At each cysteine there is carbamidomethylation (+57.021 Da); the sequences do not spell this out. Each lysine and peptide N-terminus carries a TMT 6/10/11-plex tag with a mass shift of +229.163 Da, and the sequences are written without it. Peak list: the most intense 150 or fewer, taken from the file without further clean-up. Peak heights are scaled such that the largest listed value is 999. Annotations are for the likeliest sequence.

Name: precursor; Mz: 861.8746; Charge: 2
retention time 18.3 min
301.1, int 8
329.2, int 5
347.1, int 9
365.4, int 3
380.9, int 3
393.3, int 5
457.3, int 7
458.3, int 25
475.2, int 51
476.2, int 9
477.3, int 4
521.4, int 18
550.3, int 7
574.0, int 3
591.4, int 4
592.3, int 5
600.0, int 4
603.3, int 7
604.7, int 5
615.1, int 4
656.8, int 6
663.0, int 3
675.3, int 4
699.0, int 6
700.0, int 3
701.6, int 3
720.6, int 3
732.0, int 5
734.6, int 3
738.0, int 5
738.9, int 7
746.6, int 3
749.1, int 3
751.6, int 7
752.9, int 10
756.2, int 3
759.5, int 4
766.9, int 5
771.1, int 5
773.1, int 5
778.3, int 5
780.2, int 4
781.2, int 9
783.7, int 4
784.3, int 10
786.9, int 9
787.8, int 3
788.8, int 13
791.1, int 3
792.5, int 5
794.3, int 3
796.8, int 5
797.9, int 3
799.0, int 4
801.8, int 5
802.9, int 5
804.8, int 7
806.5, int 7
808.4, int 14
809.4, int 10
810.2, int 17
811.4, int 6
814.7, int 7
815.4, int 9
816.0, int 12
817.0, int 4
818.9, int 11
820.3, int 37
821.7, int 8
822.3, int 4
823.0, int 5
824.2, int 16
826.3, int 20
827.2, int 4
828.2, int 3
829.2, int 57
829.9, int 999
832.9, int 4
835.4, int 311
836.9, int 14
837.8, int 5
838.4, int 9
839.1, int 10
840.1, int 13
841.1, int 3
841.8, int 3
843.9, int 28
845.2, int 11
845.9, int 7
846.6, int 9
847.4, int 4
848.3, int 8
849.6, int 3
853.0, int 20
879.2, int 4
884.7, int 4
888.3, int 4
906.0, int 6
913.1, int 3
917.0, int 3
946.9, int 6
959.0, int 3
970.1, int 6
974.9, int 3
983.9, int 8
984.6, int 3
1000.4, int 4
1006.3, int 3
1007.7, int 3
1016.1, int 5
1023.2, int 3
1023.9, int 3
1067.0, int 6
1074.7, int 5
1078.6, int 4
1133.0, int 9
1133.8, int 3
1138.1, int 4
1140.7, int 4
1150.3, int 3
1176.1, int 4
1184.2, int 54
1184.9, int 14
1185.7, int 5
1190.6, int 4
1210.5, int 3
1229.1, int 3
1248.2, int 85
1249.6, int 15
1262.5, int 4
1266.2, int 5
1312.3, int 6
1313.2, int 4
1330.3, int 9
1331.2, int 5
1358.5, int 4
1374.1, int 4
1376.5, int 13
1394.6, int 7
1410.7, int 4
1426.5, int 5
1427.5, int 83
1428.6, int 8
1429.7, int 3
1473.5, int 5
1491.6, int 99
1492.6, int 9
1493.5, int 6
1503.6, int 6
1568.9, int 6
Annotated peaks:
475.2 y4
1248.2 b8
1491.6 b10 +QN[+0.9840]
458.3 y4-NH3
1184.2 y10-H2O
853.0 prec-H2O 2+
476.2 y4 iso1
1492.6 b10 iso1
Sequence: YQAM[+15.9949]ACYDQN[+0.9840]GR
Certainty: 85%
Alternative assignments: none
Molecular formula: C68[13C]4H108N19[15N]O25S2
Explained intensity: 13%
Bond coverage: 2 of 11
Protein: Thrombospondin type-1 domain-containing protein 7A (THSD7A, Q9UPZ6)
Organism: Homo sapiens
Neutral mass: 1721.735 Da
Stretches of unproven order: Y1-D8, Q9-N10, G11-R12

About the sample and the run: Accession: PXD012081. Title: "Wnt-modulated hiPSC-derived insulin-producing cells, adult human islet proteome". Sample species: Homo sapiens. Sample details: run type: fraction series; material: hiPSC-derived pancreatic endocrine cells and adult pancreatic islets (mixed in TMT pool); extract: basic pH reversed-phase peptide fraction. Digestion of the proteins employed trypsin. Instrument: Orbitrap Fusion, CID. Fragment m/z values are accurate only to about 0.5.